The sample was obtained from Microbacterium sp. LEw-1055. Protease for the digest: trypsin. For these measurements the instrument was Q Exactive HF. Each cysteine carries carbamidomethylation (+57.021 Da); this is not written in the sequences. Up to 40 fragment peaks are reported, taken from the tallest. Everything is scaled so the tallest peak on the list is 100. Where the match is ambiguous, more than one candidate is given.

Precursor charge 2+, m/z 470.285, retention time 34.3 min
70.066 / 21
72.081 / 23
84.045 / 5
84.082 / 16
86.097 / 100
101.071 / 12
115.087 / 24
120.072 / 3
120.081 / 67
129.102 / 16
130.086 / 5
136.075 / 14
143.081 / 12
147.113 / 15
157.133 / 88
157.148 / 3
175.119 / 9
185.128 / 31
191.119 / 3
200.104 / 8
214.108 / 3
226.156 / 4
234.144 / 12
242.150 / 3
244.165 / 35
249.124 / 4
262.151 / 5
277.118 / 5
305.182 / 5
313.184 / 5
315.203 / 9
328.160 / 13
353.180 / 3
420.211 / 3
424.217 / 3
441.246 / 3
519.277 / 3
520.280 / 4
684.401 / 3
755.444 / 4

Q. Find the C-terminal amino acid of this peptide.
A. Residue: lysine (K).

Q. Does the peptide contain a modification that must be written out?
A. No reportable modification.

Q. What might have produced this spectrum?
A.
1) ALAQQLAPK (very strong)

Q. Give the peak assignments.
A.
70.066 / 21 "Imm-P"
72.081 / 23 "none"
84.045 / 5 "Imm-Q-NH3"
84.082 / 16 "Imm-K-NH3"
86.097 / 100 "Imm-L/I"
101.071 / 12 "Imm-Q"
115.087 / 24 "none"
120.072 / 3 "none"
120.081 / 67 "none"
129.102 / 16 "y1-H2O"
130.086 / 5 "y1-NH3"
136.075 / 14 "none"
143.081 / 12 "none"
147.113 / 15 "y1"
157.133 / 88 "a2"
157.148 / 3 "none"
175.119 / 9 "none"
185.128 / 31 "b2"
191.119 / 3 "none"
200.104 / 8 "AQ internal"
214.108 / 3 "none"
226.156 / 4 "y2-H2O"
234.144 / 12 "none"
242.150 / 3 "QL internal"
244.165 / 35 "y2"
249.124 / 4 "none"
262.151 / 5 "none"
277.118 / 5 "none"
305.182 / 5 "none"
313.184 / 5 "LAQ internal"
315.203 / 9 "y3"
328.160 / 13 "AQQ internal"
353.180 / 3 "none"
420.211 / 3 "none"
424.217 / 3 "none"
441.246 / 3 "LAQQ internal"
519.277 / 3 "none"
520.280 / 4 "none"
684.401 / 3 "y6"
755.444 / 4 "y7"

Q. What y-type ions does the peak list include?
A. y1, y2, y3, y6 and y7.

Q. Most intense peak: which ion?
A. m/z 86.097, ion Imm-L/I, the immonium ion of leucine or isoleucine.

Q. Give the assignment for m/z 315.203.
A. You are looking at y3 at m/z 315.203, which corresponds to the last 3 residues (APK), charge 1+.